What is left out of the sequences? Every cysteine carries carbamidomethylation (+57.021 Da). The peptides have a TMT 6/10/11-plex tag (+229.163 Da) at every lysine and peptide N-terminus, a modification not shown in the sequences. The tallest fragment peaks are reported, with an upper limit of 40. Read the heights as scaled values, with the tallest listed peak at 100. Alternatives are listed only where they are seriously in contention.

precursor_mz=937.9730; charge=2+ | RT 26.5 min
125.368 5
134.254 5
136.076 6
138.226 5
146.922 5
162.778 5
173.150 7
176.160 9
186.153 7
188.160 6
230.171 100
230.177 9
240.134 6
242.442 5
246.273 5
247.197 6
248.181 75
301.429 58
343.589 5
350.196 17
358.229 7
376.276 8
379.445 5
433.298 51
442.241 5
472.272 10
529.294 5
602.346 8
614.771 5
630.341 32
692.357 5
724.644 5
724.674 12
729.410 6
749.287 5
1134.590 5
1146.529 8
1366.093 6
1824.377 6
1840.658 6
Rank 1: QNGTVYTCSSDGK - 99%
Mods: only the fixed ones | Chemical formula: C72[13C]8H129N19[15N]2O28S | Precursor mass error: +3.7 ppm | Cleavages seen: 7 of 12 | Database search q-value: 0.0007 | Source protein: General transcription factor 3C polypeptide 4 (Gtf3c4, Q8BMQ2) | Protein positions: 430-442 | Protein's organism: Mus musculus | Observed mass: 1873.931 Da | Residues the ladder does not order: Y6-D11
Assigned peaks:
125.368 5 unknown
134.254 5 unknown
136.076 6 imm. Y
138.226 5 unknown
146.922 5 unknown
162.778 5 unknown
173.150 7 unknown
176.160 9 unknown
186.153 7 unknown
188.160 6 unknown
230.171 100 whole tag
230.177 9 unknown
240.134 6 unknown
242.442 5 unknown
246.273 5 unknown
247.197 6 unknown
248.181 75 unknown
301.429 58 unknown
343.589 5 unknown
350.196 17 unknown
358.229 7 b1
376.276 8 y1
379.445 5 unknown
433.298 51 y2
442.241 5 unknown
472.272 10 b2
529.294 5 b3
602.346 8 a4
614.771 5 unknown
630.341 32 b4
692.357 5 unknown
724.644 5 unknown
724.674 12 unknown
729.410 6 b5
749.287 5 unknown
1134.590 5 unknown
1146.529 8 y8
1366.093 6 unknown
1824.377 6 unknown
1840.658 6 unknown

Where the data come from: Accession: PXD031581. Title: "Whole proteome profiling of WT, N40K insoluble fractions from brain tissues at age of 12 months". Sample origin: Mus musculus. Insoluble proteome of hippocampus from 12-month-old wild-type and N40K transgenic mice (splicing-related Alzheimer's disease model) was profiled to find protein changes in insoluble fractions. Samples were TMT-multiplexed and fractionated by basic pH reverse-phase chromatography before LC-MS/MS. Digestion protease: trypsin. Spectra from Q Exactive HF, fragmentation method HCD.